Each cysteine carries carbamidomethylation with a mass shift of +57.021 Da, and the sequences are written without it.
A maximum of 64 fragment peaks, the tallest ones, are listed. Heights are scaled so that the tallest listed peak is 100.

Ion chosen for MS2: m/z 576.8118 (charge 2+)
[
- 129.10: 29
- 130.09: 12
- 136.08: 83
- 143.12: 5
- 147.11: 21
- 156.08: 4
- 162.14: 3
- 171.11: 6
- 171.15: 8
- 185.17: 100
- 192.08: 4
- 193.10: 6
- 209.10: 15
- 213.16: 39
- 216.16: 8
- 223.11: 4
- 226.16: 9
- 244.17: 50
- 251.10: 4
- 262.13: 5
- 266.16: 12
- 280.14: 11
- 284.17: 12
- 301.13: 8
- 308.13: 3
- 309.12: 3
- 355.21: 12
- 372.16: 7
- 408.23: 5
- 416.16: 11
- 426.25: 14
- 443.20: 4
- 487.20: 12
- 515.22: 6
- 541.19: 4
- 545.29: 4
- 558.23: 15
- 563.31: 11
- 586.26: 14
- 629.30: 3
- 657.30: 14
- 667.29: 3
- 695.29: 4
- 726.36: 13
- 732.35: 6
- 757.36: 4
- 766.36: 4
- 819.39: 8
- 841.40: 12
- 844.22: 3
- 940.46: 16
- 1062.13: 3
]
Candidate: LVVDYHAAHK
Conf.: 99%
Runners-up: none
PTMs: none; Theoretical neutral mass: 1151.6087 Da; Backbone bonds with an ion: 8 of 9; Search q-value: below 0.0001; Species: Proteus mirabilis; Measured neutral mass: 1151.609 Da; Order taken from the database: L1-V2
Explained peaks: 129.10 [y1-H2O], 130.09 [y1-NH3], 136.08 [Imm-Y], 147.11 [y1], 185.17 [a2], 209.10 [int HA], 213.16 [b2], 266.16 [y2-H2O], 280.14 [int HAA], 284.17 [y2], 301.13 [int YH], 355.21 [y3], 372.16 [int YHA], 408.23 [y4-H2O], 416.16 [int DYH], 426.25 [y4], 487.20 [int DYHA], 563.31 [y5], 726.36 [y6], 841.40 [y7], 940.46 [y8]

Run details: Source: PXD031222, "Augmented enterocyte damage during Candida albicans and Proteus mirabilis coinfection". Species in the dataset: Candida albicans and Proteus mirabilis HI4320. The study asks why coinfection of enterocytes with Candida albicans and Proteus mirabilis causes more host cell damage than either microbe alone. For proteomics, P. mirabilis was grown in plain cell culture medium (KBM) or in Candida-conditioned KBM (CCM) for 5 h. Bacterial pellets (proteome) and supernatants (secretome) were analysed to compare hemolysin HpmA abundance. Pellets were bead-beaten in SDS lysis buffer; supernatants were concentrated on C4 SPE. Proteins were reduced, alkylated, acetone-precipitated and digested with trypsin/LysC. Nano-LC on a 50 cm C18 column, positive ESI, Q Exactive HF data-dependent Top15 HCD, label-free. Sample conditions: strain: HI4320; medium: KBM cell culture medium; treatment: none (unconditioned medium); time: 5 h. Proteins were proteolysed with trypsin. These spectra were measured on Q Exactive HF.